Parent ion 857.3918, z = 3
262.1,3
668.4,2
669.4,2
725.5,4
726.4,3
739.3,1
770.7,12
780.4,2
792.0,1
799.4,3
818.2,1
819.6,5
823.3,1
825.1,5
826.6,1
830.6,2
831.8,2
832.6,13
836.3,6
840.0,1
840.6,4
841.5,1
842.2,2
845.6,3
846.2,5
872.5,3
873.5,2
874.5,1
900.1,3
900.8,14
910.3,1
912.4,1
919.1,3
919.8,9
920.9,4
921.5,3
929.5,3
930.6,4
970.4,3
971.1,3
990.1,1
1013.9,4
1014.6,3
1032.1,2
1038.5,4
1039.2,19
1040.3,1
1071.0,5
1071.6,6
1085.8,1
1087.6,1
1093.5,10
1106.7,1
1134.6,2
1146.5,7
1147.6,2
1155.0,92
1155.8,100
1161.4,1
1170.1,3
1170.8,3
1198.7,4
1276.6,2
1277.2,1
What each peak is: y20++ = 1155.0, b18-H2O++ = 1039.2, y20+++ = 770.7, b10 = 1093.5, y18++ = 1071.0, y17++ = 1013.9, b21++ = 1198.7, b2 = 262.1, b20++ = 1170.1, y16++ = 970.4, b12++ = 669.4
Shortlist:
  NM[Oxidation]PANSVESFEDVYSFVYKN[Deamidated]GR	90%
Modifications: oxidation on M2 and deamidation on N20; Molecular formula: C113H164N28O39S; Precursor error: +4.1 ppm; Backbone bonds with an ion: 8 of 21; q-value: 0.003; Observed mass: 2569.154 Da; Order taken from the database: N1-M2, P3-A4, V7-F10, E11-D12, V13-N20

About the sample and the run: Biological source: Magallana gigas. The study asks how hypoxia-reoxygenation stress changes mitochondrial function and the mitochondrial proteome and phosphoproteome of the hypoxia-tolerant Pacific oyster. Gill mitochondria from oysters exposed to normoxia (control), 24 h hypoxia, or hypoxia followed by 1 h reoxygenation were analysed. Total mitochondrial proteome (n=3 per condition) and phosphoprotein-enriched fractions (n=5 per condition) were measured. Experimental condition: material: gill mitochondria. Proteolysis was carried out with trypsin. Frag. method: CID. The fragment scans are low resolution (about ±0.5 m/z).